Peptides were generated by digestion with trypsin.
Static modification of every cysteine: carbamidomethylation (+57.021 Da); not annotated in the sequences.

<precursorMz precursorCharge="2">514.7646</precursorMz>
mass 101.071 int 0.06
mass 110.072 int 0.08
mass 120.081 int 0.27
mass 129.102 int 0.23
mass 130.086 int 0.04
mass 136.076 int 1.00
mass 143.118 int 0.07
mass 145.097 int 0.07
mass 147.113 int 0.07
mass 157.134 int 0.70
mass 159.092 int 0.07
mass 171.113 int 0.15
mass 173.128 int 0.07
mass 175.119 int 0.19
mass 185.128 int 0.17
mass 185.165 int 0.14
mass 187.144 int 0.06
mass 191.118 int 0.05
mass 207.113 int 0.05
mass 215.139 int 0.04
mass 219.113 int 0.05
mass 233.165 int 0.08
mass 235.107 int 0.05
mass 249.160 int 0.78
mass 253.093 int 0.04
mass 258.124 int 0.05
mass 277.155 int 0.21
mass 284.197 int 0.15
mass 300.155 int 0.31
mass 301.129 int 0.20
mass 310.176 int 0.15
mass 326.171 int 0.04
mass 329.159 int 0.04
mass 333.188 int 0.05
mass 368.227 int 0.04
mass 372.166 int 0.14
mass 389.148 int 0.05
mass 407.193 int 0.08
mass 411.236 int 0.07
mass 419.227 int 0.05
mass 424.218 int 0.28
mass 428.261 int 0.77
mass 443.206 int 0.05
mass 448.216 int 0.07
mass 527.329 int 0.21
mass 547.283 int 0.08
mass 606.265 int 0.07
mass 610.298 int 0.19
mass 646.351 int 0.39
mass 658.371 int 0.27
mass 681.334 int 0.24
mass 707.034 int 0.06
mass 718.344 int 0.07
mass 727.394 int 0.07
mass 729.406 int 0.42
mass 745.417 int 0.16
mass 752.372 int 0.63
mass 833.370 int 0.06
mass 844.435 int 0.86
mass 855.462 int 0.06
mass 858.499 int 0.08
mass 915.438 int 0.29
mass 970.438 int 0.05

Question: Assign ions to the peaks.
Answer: 147.113 -> y1; 310.176 -> y2; 424.218 -> y3; 610.298 -> y4; 681.334 -> y5; 752.372 -> y6; 915.438 -> y7; 277.155 -> b2; 419.227 -> b4; 129.102 -> y1-18; 130.086 -> y1-17; 407.193 -> y3-17; 249.160 -> a2; 329.159 -> internal AAW; 372.166 -> internal AWN; 443.206 -> internal AAWN; 136.076 -> Y immonium; 159.092 -> W immonium

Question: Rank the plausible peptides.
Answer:
1. IYAAWNYK (prob. 99%)

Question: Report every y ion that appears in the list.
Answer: y1, y2, y3, y4, y5, y6 and y7.

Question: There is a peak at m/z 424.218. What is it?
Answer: The ion observed at m/z 424.218 is y3. It represents the last 3 residues (NYK), charge 1+.

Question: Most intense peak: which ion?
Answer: That's Y immonium at m/z 136.076, in other words the immonium ion of tyrosine.

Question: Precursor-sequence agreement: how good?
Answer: Referenced to the computed m/z of 514.7636, the error is +1.9 ppm.